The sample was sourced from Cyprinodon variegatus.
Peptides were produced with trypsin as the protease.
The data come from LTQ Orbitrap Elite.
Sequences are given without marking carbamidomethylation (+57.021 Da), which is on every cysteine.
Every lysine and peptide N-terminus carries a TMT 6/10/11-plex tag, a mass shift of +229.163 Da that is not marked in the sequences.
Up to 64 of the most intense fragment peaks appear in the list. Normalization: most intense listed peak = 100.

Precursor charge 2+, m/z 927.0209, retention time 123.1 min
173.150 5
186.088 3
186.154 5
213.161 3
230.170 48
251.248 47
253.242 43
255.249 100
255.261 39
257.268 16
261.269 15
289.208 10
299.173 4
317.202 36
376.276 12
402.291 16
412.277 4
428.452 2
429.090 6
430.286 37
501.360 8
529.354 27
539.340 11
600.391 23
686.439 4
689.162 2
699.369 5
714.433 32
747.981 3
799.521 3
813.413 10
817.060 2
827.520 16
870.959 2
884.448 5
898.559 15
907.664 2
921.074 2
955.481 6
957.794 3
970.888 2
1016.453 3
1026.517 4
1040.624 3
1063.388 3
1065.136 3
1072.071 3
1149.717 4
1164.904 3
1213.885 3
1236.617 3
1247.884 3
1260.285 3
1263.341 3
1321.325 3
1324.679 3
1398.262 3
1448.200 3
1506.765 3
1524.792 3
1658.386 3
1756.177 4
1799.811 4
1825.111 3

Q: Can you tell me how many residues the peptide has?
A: 13 residues long.

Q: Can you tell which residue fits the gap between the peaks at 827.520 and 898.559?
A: Here the gap is 71.039, a match for alanine (A) with its residue mass of 71.037.

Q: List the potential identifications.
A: {"SLVANLAAANCYK": "99%"}

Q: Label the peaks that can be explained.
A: 186.088 int(AN); 213.161 int(LV); 230.170 tag ion; 289.208 a1; 299.173 int(ANL); 317.202 b1; 376.276 y1; 402.291 a2; 412.277 b2-18; 430.286 b2; 501.360 a3; 529.354 b3; 539.340 y2; 600.391 b4; 686.439 a5; 699.369 y3; 714.433 b5; 799.521 a6; 813.413 y4; 827.520 b6; 884.448 y5; 898.559 b7; 955.481 y6; 1026.517 y7; 1040.624 b9; 1236.617 y9-17; 1324.679 y10

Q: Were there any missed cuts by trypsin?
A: It has none.

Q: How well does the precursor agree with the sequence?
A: The m/z should be 927.0214 in theory, so the error is -0.5 ppm.

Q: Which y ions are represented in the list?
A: y1, y2, y3, y4, y5, y6, y7 and y10.

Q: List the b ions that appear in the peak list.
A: b1, b2, b3, b4, b5, b6, b7 and b9.